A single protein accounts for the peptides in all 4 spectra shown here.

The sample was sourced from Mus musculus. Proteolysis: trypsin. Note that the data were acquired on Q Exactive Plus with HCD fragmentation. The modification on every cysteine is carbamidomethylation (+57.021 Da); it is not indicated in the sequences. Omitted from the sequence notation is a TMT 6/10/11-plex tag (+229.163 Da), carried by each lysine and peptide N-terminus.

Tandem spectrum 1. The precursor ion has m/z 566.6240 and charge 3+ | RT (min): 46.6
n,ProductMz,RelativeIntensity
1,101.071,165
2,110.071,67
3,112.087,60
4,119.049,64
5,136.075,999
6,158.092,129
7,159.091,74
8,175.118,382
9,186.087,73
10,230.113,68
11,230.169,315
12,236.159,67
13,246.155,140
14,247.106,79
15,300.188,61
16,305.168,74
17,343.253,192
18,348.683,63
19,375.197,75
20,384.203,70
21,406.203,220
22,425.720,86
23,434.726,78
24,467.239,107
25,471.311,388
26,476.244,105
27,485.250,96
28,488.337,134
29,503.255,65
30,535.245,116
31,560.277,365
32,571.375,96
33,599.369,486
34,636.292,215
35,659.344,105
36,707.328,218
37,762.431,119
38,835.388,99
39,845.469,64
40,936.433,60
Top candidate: LQQYTQATESSGR
Match probability: 99%
Other candidates: none close
Peak identities:
mz,ion
136.075,Y immonium
599.369,b3
471.311,b2
175.118,y1
230.169,tag ion
406.203,y4
707.328,y7
636.292,y6
343.253,b1
101.071,Q immonium
158.092,y1-NH3
762.431,b4
535.245,y5
835.388,y8
571.375,a3
230.113,TQ internal
845.469,b5-H2O
936.433,y9
112.087,R-NH3 immonium

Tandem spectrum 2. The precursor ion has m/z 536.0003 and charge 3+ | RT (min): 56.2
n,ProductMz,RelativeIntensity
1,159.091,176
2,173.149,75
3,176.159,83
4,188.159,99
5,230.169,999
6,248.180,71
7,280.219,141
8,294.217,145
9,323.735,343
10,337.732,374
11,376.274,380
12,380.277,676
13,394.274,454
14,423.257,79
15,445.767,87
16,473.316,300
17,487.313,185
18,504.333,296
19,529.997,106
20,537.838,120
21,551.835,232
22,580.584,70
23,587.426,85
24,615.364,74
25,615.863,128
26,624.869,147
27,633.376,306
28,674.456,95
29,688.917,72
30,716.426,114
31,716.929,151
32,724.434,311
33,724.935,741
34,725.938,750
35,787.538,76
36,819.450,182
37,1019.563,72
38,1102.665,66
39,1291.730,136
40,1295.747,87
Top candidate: KSLWEQK
Match probability: 99%
Other candidates: none close
Peak identities:
mz,ion
230.169,tag ion
394.274,b3(2+)
376.274,y1
337.732,b2(2+)
633.376,y3
504.333,y2
551.835,b5(2+)
487.313,b4(2+)
819.450,y4
159.091,W immonium
294.217,b1(2+)
615.863,b6(2+)
529.997,parent-H2O(3+)
674.456,b2
587.426,b1
787.538,b3
615.364,y3-H2O
1019.563,y6
1102.665,b5

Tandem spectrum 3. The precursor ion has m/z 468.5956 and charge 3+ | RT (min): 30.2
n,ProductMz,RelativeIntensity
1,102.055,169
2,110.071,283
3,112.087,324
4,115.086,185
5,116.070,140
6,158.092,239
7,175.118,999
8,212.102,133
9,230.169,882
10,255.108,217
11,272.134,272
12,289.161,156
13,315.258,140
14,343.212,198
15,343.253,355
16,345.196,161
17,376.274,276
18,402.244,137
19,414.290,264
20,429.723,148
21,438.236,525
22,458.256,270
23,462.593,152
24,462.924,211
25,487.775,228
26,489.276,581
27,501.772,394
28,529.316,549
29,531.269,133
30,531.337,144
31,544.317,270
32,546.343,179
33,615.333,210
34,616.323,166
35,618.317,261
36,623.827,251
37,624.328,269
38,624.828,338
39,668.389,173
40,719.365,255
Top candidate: LADRTESLNR
Match probability: 99%
Other candidates: none close
Peak identities:
mz,ion
175.118,y1
230.169,tag ion
489.276,y4
529.316,b3
438.236,y7(2+)
501.772,b7(2+)
343.253,b1
112.087,R-NH3 immonium
272.134,y2-NH3
458.256,b6(2+)
414.290,b2
618.317,y5
719.365,y6
158.092,y1-NH3
462.924,parent-NH3(3+)
615.333,b9(2+)
343.212,b4(2+)
668.389,b4-NH3
102.055,E immonium
289.161,y2
462.593,parent-H2O(3+)
429.723,y7-NH3(2+)
315.258,a1
402.244,y3
531.269,y9(2+)

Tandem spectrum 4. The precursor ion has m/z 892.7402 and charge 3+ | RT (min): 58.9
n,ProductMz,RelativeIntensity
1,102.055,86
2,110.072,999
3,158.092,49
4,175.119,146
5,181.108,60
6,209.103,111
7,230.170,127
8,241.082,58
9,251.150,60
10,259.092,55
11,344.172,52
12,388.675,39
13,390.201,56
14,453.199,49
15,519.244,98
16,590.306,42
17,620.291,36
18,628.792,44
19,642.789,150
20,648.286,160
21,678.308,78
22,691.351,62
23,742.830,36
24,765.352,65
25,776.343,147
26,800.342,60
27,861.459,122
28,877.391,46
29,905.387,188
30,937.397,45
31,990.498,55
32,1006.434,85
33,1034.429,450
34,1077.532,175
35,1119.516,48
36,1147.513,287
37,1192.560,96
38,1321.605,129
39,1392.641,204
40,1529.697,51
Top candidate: CEEQEELHAEDSEGLTTQWR
Match probability: 99%
Other candidates: none close
Peak identities:
mz,ion
110.072,H immonium
1034.429,b6
1147.513,b7
1392.641,y12
905.387,b5
1077.532,y9
648.286,b3
642.789,b8(2+)
776.343,b4
175.119,y1
1321.605,y11
230.170,tag ion
861.459,y7
209.103,HA internal
519.244,b2
1192.560,y10
102.055,E immonium
1006.434,a6
678.308,b9(2+)
765.352,y13(2+)
691.351,y5
181.108,HA-CO internal
800.342,b11(2+)
251.150,LH internal
241.082,EE-H2O internal
390.201,b1
990.498,y8
259.092,EE internal
344.172,y2-NH3
1529.697,y13
158.092,y1-NH3
1119.516,a7
877.391,a5
590.306,y4
742.830,b10(2+)
620.291,a3

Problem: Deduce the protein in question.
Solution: Lymphocyte-specific protein 1 (Lsp1, P19973).

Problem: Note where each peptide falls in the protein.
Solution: CEEQEELHAEDSEGLTTQWR (10-29), LADRTESLNR (189-198), LQQYTQATESSGR (222-234), KSLWEQK (285-291).

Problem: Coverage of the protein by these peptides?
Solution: The peptides cover 50 of the 330 residues, i.e. 15%.